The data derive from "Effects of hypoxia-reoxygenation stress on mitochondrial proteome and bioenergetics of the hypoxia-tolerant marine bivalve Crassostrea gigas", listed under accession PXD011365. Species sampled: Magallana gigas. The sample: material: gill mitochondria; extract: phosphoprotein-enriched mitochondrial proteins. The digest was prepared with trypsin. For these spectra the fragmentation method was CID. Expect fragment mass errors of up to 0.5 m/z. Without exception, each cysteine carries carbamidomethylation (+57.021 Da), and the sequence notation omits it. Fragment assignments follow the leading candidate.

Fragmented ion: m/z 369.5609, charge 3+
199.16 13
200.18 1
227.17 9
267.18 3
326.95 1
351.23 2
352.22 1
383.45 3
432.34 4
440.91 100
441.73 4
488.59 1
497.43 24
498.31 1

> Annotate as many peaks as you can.
a2 199.16 | b2 227.17 | y7^2 440.91 | y8^2 497.43

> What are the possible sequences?
- LLDLNHIIR: 0.99

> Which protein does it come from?
Amine oxidase (CGI_10013297, K1PHG2), residues 115 to 123 (shared; other genes: 1).

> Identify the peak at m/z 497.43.
At m/z 497.43 the ion is y8^2, which denotes the last 8 residues (LDLNHIIR), charge 2+.

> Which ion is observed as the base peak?
It is y7^2 at m/z 440.91: the last 7 residues (DLNHIIR), charge 2+.

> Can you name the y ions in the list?
y7 and y8.